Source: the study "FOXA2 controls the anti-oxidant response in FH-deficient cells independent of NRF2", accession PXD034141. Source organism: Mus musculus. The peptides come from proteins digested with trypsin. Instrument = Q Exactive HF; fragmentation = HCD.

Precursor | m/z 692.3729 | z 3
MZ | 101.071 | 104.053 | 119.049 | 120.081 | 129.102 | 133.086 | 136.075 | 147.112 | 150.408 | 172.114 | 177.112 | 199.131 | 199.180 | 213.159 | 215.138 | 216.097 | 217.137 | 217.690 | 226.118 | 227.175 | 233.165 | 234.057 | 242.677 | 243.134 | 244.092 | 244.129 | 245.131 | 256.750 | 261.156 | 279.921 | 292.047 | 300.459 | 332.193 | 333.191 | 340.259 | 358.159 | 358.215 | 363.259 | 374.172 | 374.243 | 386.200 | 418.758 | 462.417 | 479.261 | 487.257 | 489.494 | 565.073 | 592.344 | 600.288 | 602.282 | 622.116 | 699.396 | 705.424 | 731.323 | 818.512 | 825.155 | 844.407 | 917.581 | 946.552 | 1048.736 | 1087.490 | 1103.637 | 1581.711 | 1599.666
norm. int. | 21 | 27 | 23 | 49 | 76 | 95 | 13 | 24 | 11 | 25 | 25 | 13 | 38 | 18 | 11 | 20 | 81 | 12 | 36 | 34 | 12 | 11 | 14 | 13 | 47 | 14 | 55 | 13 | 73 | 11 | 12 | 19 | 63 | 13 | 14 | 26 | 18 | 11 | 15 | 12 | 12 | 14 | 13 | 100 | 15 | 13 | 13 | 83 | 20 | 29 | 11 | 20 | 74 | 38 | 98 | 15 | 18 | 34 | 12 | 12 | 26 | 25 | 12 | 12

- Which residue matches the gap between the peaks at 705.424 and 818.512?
  Peak-to-peak difference 113.088; matches leucine or isoleucine (L/I), residue mass 113.084.

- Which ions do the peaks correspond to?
  y1 at 147.112; y2 at 261.156; y3 at 332.193; y4 at 479.261; y5 at 592.344; y6 at 705.424; y7 at 818.512; y8 at 917.581; y10 at 1103.637; b2 at 245.131; b3 at 358.215; b4 at 487.257; b5 at 602.282; b6 at 731.323; b7 at 844.407; b9 at 1087.490; y1-18 at 129.102; y2-17 at 244.129; a2 at 217.137; int. LL-28 at 199.180; int. VL at 213.159; int. LE-28 at 215.138; int. QD-28 at 216.097; int. LL at 227.175; int. LE at 243.134; int. QD at 244.092; int. LLL at 340.259; int. LED at 358.159; int. LLF at 374.243; immonium Q at 101.071; immonium M at 104.053; immonium F at 120.081

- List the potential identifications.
  MLLEDELQDAVLLLFANK
Probability correct: 0.99

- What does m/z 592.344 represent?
  m/z 592.344 corresponds to y5, i.e. the last 5 residues (LFANK), charge 1+.

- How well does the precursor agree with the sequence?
  We calculate m/z 692.3746, so the error is -2.5 ppm.

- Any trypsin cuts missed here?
  None.

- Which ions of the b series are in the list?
  b2, b3, b4, b5, b6, b7 and b9.